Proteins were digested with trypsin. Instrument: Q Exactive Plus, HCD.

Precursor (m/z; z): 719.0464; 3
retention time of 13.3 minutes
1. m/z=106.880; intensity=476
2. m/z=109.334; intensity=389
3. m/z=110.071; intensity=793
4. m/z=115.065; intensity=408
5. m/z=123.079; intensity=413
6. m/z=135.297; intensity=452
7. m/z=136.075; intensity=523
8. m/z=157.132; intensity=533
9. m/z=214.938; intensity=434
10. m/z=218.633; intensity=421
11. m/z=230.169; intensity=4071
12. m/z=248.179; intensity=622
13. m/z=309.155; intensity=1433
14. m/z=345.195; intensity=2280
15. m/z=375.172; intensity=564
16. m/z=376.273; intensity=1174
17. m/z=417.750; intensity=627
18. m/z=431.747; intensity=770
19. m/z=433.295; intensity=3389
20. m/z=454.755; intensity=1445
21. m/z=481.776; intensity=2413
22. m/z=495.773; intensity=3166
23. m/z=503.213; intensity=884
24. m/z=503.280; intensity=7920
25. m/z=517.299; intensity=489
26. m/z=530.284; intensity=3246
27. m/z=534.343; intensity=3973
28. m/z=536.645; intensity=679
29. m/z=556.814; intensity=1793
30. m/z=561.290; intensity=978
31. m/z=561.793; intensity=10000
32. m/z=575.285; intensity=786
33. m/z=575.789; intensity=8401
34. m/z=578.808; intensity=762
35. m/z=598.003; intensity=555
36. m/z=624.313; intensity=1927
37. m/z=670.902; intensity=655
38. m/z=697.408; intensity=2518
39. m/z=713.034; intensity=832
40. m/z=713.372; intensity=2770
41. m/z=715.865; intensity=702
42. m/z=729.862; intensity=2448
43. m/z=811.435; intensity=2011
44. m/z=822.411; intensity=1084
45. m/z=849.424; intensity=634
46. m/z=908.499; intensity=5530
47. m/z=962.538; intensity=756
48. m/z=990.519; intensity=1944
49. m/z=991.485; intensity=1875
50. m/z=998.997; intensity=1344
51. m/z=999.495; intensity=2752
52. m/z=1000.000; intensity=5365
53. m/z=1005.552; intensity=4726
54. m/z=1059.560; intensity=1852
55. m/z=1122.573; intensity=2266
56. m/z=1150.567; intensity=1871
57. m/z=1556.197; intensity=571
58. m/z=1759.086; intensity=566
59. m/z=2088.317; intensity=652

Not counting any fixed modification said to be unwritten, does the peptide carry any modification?
Yes, the peptide carries a TMT 6/10/11-plex tag on the N-terminus, a TMT 6/10/11-plex tag on K2, carbamidomethylation on C3, carbamidomethylation on C5 and a TMT 6/10/11-plex tag on K12.

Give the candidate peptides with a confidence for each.
[+229.1629]-DK[+229.1629]C[+57.0215]QC[+57.0215]PPNYTGK[+229.1629]
Confidence: 0.99
Could also be: none

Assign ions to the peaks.
575.789 (b5²⁺), 503.280 (y7²⁺), 908.499 (y6), 1005.552 (y7), 230.169 (cleaved tag), 534.343 (y3), 433.295 (y2), 495.773 (b4²⁺), 713.372 (prec-NH3³⁺), 697.408 (y4), 729.862 (b8²⁺), 345.195 (b1), 1122.573 (a5), 624.313 (b6²⁺), 1150.567 (b5), 454.755 (y6²⁺), 309.155 (internal PPN), 376.273 (y1), 713.034 (prec-H2O³⁺), 431.747 (b3²⁺), 136.075 (immonium Y)

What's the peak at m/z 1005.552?
m/z 1005.552 corresponds to y7, i.e. the last 7 residues (PPNYTGK), charge 1+.

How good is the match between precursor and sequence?
m/z calculated: 719.0463. Resulting error: +0.2 ppm.